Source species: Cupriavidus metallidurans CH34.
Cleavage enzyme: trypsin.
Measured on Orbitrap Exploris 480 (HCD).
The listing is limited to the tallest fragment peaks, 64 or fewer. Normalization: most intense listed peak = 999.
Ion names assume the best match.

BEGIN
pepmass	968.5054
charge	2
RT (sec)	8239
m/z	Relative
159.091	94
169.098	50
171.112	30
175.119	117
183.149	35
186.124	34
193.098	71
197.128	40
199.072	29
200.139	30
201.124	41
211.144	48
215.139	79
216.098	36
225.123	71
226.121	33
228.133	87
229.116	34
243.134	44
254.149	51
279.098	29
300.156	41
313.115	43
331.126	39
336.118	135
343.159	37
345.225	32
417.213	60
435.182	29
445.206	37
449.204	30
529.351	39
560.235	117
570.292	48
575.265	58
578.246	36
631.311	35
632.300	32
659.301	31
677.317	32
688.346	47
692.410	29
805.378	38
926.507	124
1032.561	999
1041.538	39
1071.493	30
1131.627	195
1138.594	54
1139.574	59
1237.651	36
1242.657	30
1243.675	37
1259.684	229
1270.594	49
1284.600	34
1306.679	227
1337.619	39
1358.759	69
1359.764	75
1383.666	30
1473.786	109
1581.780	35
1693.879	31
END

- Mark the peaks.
  159.091: imm. W
171.112: internal LG
175.119: y_1
197.128: internal VP
200.139: internal VQ-CO
215.139: a_2
225.123: b_2-H2O
228.133: internal VQ
243.134: b_2
254.149: internal VPG
279.098: internal YD
300.156: b_3
336.118: internal GYD
343.159: internal DVQ
345.225: y_3
445.206: b_4-H2O
449.204: internal LGYD
529.351: y_5
560.235: b_5-H2O
575.265: internal PGWYA
578.246: b_5
659.301: b_6-H2O
677.317: b_6
688.346: internal PGWYAI
692.410: y_6
805.378: b_7
1032.561: y_9
1131.627: y_10
1242.657: y_11-NH3
1259.684: y_11
1358.759: y_12
1359.764: y_12 iso1
1473.786: y_13
1693.879: y_15

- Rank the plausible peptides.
  ELGYDVQVPGWYAIVAR
Probability: 0.99
Likely also present: ALIDWHAAEGTDGIVIVGTTGESPTVNVDEHC[Carbamidomethyl]ELIR (4+), giving y_8 1071.493, y_10 1284.600, b_13 1337.619, y_11 1383.666, y_13 1581.780